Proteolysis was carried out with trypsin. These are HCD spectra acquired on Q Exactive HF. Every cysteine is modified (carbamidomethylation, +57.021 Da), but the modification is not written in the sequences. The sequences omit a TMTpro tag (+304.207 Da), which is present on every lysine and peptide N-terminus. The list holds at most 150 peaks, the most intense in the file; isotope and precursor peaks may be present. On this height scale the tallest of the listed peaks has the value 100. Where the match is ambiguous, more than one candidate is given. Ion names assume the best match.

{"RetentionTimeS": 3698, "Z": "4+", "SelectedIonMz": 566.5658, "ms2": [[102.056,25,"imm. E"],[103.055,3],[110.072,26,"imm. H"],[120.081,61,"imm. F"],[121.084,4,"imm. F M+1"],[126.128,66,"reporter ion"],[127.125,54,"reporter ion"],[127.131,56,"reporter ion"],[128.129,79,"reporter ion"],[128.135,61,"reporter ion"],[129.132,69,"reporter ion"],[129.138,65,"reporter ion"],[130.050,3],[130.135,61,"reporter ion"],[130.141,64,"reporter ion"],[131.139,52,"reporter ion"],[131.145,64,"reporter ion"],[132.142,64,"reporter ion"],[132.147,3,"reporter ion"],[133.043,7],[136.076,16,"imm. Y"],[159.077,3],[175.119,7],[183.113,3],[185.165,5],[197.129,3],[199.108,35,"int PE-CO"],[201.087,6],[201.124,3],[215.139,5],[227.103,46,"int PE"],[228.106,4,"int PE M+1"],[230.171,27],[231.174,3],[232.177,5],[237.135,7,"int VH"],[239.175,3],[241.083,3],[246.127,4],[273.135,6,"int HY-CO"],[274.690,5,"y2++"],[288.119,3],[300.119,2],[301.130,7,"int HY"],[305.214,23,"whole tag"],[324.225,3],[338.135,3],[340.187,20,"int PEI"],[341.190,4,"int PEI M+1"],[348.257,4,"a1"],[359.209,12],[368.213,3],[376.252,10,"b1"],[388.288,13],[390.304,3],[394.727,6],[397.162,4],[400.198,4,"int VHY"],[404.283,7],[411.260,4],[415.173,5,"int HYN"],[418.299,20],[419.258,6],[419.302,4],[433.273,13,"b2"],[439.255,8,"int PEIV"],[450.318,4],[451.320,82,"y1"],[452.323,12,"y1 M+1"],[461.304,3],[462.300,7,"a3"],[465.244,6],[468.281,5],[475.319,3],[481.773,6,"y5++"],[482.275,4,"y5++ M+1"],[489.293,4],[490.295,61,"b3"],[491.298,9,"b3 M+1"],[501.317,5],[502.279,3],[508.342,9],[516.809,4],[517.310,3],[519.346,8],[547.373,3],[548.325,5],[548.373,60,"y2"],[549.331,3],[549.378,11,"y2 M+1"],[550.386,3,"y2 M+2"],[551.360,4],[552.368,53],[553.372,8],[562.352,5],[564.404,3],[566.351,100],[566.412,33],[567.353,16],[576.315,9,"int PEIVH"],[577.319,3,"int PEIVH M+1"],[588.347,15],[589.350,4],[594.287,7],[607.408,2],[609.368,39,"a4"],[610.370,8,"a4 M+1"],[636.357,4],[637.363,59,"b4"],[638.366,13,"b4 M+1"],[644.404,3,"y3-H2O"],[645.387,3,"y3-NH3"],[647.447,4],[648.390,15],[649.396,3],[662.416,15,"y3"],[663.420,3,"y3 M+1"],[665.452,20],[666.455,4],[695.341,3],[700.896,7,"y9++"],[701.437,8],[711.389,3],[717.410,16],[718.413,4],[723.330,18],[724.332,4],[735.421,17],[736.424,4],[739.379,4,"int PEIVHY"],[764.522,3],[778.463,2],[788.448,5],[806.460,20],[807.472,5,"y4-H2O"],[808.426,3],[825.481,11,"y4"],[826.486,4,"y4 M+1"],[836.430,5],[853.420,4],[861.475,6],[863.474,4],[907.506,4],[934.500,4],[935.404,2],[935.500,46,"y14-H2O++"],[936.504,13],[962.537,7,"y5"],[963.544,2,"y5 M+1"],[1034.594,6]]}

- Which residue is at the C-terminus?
  K, that is, lysine.

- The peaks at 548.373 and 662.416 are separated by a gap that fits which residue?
  The interval measures 114.043 and matches asparagine (N), residue mass 114.043.

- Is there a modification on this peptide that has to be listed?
  No reportable modification.

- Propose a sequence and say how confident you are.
  * AGGFPEPEIVHYNPK - secure

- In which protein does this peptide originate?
  Chloroplast stem-loop binding protein of 41 kDa b, chloroplastic (CSP41B, Q9SA52), residues 291 to 305 (other genes whose proteins hold it: 1).

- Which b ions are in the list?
  b1, b2, b3 and b4.